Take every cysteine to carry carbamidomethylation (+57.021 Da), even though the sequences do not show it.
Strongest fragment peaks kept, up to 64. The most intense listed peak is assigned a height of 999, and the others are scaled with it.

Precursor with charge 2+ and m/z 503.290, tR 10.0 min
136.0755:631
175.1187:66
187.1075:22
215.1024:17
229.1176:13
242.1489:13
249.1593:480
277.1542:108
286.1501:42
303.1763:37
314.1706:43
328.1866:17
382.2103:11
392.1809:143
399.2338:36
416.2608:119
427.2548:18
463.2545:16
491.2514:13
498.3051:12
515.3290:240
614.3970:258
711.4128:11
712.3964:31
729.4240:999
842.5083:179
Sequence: YLDVVLQR, secure
PTMs: none
Elemental formula: C46H76N12O13
Intensity explained: 100%
Observed mass: 1004.565 Da
Residues whose order the peaks leave open: none
Fragment annotation: Imm-Y at 136.0755 | y1 at 175.1187 | int(DV-CO) at 187.1075 | int(DV) at 215.1024 | int(LD) at 229.1176 | int(LQ) at 242.1489 | a2 at 249.1593 | b2 at 277.1542 | y2-NH3 at 286.1501 | y2 at 303.1763 | int(DVV) at 314.1706 | int(LDV) at 328.1866 | b3 at 392.1809 | y3-NH3 at 399.2338 | y3 at 416.2608 | int(LDVV) at 427.2548 | a4 at 463.2545 | b4 at 491.2514 | y4-NH3 at 498.3051 | y4 at 515.3290 | y5 at 614.3970 | y6-H2O at 711.4128 | y6-NH3 at 712.3964 | y6 at 729.4240 | y7 at 842.5083

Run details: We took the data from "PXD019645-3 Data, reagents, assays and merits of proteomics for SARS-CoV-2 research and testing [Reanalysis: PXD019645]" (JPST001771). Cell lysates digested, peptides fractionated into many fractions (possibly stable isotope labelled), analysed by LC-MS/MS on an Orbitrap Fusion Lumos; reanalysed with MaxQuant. Sample conditions: material: cells. Protease used: trypsin. Recorded on Orbitrap Fusion Lumos.